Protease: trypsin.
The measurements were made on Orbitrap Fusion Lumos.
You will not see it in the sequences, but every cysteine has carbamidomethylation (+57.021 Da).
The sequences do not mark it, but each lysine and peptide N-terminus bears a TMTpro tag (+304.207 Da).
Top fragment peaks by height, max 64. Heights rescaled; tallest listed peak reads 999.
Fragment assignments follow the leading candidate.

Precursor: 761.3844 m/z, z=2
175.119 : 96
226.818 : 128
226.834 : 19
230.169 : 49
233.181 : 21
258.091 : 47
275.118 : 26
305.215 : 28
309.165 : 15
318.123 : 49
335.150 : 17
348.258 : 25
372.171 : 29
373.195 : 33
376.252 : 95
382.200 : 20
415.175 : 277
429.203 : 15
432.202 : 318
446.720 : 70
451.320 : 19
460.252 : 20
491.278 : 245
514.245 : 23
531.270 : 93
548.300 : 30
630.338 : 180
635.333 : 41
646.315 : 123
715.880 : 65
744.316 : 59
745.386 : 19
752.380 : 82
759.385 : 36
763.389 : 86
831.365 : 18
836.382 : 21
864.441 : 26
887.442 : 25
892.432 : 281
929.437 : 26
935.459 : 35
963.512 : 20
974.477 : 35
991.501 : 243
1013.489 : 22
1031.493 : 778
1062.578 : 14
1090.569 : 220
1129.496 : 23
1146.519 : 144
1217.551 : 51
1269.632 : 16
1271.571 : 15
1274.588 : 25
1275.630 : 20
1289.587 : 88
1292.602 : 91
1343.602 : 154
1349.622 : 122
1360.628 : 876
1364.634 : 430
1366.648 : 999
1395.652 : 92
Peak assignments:
mz,ion
175.119,y1
258.091,internal-PC
305.215,cleaved tag
318.123,y2-NH3
335.150,y2
348.258,a1
376.252,b1
415.175,y3-NH3
432.202,y3
491.278,b2
514.245,y4-NH3
531.270,y4
548.300,b3
630.338,y5
635.333,b4
745.386,b5-H2O
752.380,precursor-H2O++
759.385,y6
763.389,b5
864.441,a6
887.442,y7
892.432,b6
963.512,a7
974.477,y8
991.501,b7
1013.489,y9-H2O
1031.493,y9
1062.578,a8
1090.569,b8
1129.496,y10-NH3
1146.519,y10
Sequences that fit:
1. ADGSQEVVPCR (99%)
Modifications: only the fixed ones
Formula: C56[13C]7H105N17[15N]2O22S
Monoisotopic mass: 1520.7578 Da
Mass error: -2.3 ppm
Share of listed intensity explained: 49%
Bond coverage: 10 of 10
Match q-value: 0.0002
Measured neutral mass: 1520.754 Da
Order taken from the database: none